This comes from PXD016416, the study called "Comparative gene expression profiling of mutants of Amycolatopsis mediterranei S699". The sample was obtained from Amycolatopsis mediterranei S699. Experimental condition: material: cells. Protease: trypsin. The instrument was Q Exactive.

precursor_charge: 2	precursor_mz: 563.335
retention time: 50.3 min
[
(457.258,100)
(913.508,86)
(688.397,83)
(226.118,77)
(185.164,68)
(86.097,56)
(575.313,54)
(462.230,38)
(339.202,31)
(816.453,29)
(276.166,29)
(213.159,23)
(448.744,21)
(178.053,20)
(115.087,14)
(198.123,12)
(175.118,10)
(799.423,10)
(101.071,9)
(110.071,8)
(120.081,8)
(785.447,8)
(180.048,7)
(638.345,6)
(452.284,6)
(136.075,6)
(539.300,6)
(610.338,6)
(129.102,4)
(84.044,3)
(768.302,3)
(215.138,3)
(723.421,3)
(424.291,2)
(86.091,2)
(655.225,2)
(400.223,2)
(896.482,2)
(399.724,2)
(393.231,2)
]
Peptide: VLPQLLGETR - 0.99
Backbone bonds with an ion: 7 of 9
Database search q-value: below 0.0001
Source protein: HIT family hydrolase (RAM_27130, A0A9R0UAM2)
Residues: 164-173
Taxon: Amycolatopsis mediterranei
Precursor neutral mass: 1124.655 Da
Order taken from the database: V1-L2, G7-E8
Labelled peaks: Imm-E-H2O (84.04), Imm-L/I (86.10), Imm-Q (101.07), y(1) (175.12), a(2) (185.16), int(PQ-CO) (198.12), b(2) (213.16), int(PQ) (226.12), y(2) (276.17), int(LPQ) (339.20), y(7)-H2O 2+ (399.72), y(8)-NH3 2+ (448.74), int(LPQL) (452.28), y(8) 2+ (457.26), y(4) (462.23), y(5) (575.31), int(PQLLGE) (638.35), y(6) (688.40), y(7)-NH3 (799.42), y(7) (816.45), y(8)-NH3 (896.48), y(8) (913.51)